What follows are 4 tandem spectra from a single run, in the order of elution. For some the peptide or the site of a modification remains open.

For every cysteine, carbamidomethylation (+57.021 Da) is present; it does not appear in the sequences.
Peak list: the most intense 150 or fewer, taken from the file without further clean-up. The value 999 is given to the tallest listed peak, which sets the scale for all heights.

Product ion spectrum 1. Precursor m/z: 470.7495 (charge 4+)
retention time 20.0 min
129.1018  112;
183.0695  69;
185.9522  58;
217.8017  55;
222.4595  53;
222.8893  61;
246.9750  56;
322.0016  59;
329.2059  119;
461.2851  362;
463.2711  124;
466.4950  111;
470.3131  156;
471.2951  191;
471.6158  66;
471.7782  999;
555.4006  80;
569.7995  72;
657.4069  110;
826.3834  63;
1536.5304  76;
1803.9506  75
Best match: KEESSYKEIEPVASKR
Match confidence: 0.60
Peak labels: 461.2851 -> y4, 329.2059 -> y6(2+), 466.4950 -> precursor-NH3(4+), 657.4069 -> y6

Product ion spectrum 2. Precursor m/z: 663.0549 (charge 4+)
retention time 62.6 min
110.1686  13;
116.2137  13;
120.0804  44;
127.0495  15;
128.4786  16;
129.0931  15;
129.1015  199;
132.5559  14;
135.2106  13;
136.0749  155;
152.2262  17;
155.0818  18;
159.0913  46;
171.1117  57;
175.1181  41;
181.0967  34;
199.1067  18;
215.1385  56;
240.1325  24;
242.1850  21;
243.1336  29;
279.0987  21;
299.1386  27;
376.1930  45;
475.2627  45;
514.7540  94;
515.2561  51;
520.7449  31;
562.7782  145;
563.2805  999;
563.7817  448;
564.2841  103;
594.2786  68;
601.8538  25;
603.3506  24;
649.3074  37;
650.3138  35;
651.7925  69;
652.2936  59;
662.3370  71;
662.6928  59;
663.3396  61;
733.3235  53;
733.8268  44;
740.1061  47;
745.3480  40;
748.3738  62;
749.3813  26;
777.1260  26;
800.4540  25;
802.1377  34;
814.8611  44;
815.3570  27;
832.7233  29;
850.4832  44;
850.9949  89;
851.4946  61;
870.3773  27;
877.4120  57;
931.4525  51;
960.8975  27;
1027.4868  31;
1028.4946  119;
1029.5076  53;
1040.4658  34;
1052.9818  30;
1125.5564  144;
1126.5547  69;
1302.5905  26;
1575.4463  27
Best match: GVMEKSFLEYYDFYEVACKDR
Match confidence: 0.99
Precursor mass error: -0.8 ppm; From protein: Ubiquitin-conjugating enzyme E2 Z (UBE2Z, Q9H832); Residues whose order the peaks leave open: G1-K5, S6-E9, A17-D20
Peak labels: 129.1015 -> a2, 136.0749 -> immonium Y, 651.7925 -> y10(2+), 594.2786 -> y9(2+), 748.3738 -> y6, 652.2936 -> y10(2+) M+1, 877.4120 -> y7, 733.3235 -> y11(2+), 733.8268 -> y11(2+) M+1, 814.8611 -> y12(2+), 120.0804 -> immonium F, 175.1181 -> y1, 649.3074 -> y5, 1040.4658 -> y8, 520.7449 -> y8(2+), 1052.9818 -> y16(2+), 815.3570 -> y12(2+) M+1, 870.3773 -> y13-H2O(2+), 1302.5905 -> y10, 749.3813 -> y6 M+1

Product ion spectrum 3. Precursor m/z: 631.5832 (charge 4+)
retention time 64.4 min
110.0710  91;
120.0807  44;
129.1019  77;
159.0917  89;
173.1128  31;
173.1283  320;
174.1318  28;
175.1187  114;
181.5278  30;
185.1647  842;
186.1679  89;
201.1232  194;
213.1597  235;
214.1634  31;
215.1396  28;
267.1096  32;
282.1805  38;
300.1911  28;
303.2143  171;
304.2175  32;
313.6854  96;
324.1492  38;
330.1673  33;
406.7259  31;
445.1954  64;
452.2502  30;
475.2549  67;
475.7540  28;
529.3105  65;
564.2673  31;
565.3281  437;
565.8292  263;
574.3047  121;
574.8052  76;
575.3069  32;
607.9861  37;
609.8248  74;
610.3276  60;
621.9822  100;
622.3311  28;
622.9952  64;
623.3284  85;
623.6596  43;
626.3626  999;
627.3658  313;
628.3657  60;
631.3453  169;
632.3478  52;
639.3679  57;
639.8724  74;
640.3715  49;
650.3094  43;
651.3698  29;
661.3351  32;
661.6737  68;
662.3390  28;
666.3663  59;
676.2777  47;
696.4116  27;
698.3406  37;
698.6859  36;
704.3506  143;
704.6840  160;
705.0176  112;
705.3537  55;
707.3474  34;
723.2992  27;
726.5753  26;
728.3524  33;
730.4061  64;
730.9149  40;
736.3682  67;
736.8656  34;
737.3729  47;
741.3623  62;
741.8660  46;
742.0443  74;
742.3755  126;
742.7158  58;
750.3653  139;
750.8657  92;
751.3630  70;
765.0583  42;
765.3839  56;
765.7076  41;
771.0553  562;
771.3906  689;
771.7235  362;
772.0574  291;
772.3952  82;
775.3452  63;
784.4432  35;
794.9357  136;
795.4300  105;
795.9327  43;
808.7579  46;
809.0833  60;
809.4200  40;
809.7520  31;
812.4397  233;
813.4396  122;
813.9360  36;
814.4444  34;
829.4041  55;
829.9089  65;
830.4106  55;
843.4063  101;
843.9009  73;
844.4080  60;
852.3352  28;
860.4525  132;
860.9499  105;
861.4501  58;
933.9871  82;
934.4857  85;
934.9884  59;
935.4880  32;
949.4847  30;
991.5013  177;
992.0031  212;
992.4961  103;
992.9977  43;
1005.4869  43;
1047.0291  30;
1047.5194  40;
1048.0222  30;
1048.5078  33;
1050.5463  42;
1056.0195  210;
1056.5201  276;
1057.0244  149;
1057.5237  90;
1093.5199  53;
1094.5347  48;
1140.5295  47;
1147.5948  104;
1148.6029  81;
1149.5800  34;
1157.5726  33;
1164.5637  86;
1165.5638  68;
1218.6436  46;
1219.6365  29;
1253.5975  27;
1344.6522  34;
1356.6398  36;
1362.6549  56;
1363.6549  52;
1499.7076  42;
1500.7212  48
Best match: VISLEDFMEKLAPTHWPPEKR
Match confidence: 0.99
Precursor mass error: +1.8 ppm; From protein: GDP-fucose protein O-fucosyltransferase 1 (POFUT1, Q9H488); Residues whose order the peaks leave open: P18-E19
Peak labels: 626.3626 -> y5, 185.1647 -> a2, 771.3906 -> y19(3+) M+1, 771.0553 -> y19(3+), 771.7235 -> y19(3+) M+2, 173.1283 -> int(IS-CO), 627.3658 -> y5 M+1, 772.0574 -> y19(3+) M+3, 1056.5201 -> y17(2+) M+1, 213.1597 -> b2, 812.4397 -> y6, 992.0031 -> y16(2+) M+1, 1056.0195 -> y17(2+), 201.1232 -> int(IS), 991.5013 -> y16(2+), 303.2143 -> y2, 704.6840 -> y17(3+) M+1, 1057.0244 -> y17(2+) M+2, 704.3506 -> y17(3+), 794.9357 -> y13(2+), 860.4525 -> y14(2+), 742.3755 -> y18(3+) M+1, 813.4396 -> y6 M+1, 574.3047 -> y9(2+), 175.1187 -> y1, 705.0176 -> y17(3+) M+2, 860.9499 -> y14(2+) M+1, 1147.5948 -> y9, 992.4961 -> y16(2+) M+2, 313.6854 -> y5(2+), 110.0710 -> immonium H, 1057.5237 -> y17(2+) M+3, 186.1679 -> a2 M+1, 159.0917 -> immonium W, 623.3284 -> y15(3+) M+1, 934.4857 -> y15(2+) M+1, 933.9871 -> y15(2+), 1148.6029 -> y9 M+1, 574.8052 -> y9(2+) M+1, 742.0443 -> y18(3+), 609.8248 -> y10(2+), 661.6737 -> y16(3+) M+1, 475.2549 -> y7(2+), 529.3105 -> y4, 622.9952 -> y15(3+), 730.4061 -> y12(2+), 445.1954 -> int(SLED), 628.3657 -> y5 M+2, 610.3276 -> y10(2+) M+1, 934.9884 -> y15(2+) M+2, 666.3663 -> y11(2+), 861.4501 -> y14(2+) M+2, 742.7158 -> y18(3+) M+2, 705.3537 -> y17(3+) M+3, 808.7579 -> y20(3+), 1218.6436 -> y10, 120.0807 -> immonium F, 992.9977 -> y16(2+) M+3, 623.6596 -> y15(3+) M+2, 1050.5463 -> y8, 282.1805 -> b3-H2O, 814.4444 -> y6 M+2, 330.1673 -> int(SLE), 935.4880 -> y15(2+) M+3, 304.2175 -> y2 M+1, 575.3069 -> y9(2+) M+2, 661.3351 -> y16(3+), 406.7259 -> y6(2+), 214.1634 -> b2 M+1, 1047.0291 -> y17-H2O(2+), 452.2502 -> int(PPEK), 1219.6365 -> y10 M+1, 174.1318 -> int(IS-CO) M+1, 300.1911 -> b3, 475.7540 -> y7(2+) M+1

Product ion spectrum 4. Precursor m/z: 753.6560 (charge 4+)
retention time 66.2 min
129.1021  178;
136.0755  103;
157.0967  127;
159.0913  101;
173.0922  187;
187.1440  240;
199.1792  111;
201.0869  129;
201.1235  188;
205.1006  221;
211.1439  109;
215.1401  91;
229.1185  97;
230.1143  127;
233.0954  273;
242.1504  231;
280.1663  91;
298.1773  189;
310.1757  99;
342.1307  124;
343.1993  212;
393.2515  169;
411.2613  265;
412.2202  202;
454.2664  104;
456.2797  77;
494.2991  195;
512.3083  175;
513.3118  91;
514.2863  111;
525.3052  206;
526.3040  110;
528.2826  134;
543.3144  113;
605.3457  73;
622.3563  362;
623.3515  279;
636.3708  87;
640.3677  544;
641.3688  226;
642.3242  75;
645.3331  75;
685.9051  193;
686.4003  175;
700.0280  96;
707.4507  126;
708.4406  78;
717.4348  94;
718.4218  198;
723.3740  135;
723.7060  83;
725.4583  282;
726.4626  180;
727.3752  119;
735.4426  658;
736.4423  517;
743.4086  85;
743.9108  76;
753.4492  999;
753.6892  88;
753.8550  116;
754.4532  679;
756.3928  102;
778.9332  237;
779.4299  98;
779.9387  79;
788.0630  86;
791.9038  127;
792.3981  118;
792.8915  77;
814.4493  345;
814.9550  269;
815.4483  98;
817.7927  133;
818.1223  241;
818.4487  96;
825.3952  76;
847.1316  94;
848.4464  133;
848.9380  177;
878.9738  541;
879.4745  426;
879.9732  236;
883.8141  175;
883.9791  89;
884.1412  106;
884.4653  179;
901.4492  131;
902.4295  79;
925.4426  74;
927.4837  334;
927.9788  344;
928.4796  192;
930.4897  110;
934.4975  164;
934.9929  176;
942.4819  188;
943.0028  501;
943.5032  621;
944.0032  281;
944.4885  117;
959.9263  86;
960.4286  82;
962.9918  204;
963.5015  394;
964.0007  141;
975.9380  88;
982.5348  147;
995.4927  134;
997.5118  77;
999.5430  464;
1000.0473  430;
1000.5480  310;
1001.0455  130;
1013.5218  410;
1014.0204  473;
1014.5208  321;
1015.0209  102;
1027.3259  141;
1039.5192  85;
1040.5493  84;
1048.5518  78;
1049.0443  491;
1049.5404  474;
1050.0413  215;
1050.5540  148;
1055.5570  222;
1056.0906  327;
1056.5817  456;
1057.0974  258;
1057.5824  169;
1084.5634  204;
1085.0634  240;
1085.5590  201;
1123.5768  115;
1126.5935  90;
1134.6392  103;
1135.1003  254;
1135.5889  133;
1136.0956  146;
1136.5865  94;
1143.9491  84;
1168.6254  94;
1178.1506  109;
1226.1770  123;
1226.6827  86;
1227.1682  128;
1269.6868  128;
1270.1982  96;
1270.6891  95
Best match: TMIQSPSGVILQEAADVHARYIELLTR
Match confidence: 0.99
Precursor mass error: +1.3 ppm; From protein: Desmoplakin (DSP, P15924); Residues whose order the peaks leave open: T1-M2, I3-Q4, P6-V9, H18-R20, Y21-R27
Peak labels: 943.5032 -> y16(2+) M+1, 878.9738 -> y15(2+), 943.0028 -> y16(2+), 999.5430 -> y17(2+), 1000.0473 -> y17(2+) M+1, 879.4745 -> y15(2+) M+1, 814.4493 -> y14(2+), 1056.0906 -> y18(2+), 1000.5480 -> y17(2+) M+2, 944.0032 -> y16(2+) M+2, 233.0954 -> b2, 814.9550 -> y14(2+) M+1, 818.1223 -> y22(3+) M+1, 778.9332 -> y13(2+), 879.9732 -> y15(2+) M+2, 205.1006 -> a2, 685.9051 -> y11(2+), 934.9929 -> y16-NH3(2+) M+1, 686.4003 -> y11(2+) M+1, 934.4975 -> y16-NH3(2+), 817.7927 -> y22(3+), 901.4492 -> b9, 1001.0455 -> y17(2+) M+3, 1269.6868 -> y23(2+), 1226.1770 -> y22(2+), 543.3144 -> y14(3+), 930.4897 -> b18-H2O(2+), 454.2664 -> y7(2+), 136.0755 -> immonium Y, 779.4299 -> y13(2+) M+1, 1270.1982 -> y23(2+) M+1, 1270.6891 -> y23(2+) M+2, 1168.6254 -> y21-H2O(2+), 636.3708 -> y10(2+), 1226.6827 -> y22(2+) M+1, 743.4086 -> y12(2+), 779.9387 -> y13(2+) M+2, 997.5118 -> b10-NH3, 743.9108 -> y12(2+) M+1

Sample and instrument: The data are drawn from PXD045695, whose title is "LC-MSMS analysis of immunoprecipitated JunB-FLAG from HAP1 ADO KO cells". The sample was obtained from Homo sapiens. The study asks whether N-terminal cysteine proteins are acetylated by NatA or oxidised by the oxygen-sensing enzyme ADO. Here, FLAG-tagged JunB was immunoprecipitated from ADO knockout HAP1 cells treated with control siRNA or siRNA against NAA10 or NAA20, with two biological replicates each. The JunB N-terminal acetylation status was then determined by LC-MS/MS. Recorded for this sample: strain: HAP1; material: cells; genotype: ADO knockout, transfected with JUNB-FLAG plasmid; health: chronic myelogenous leukemia derived cell line; treatment: non-targeting control siRNA; dose: 25 nM siRNA; medium: IMDM; extract: JUNB-FLAG immunoprecipitation (Flag-Trap), Arg-C digest. Instrument = Orbitrap Eclipse; fragmentation = HCD.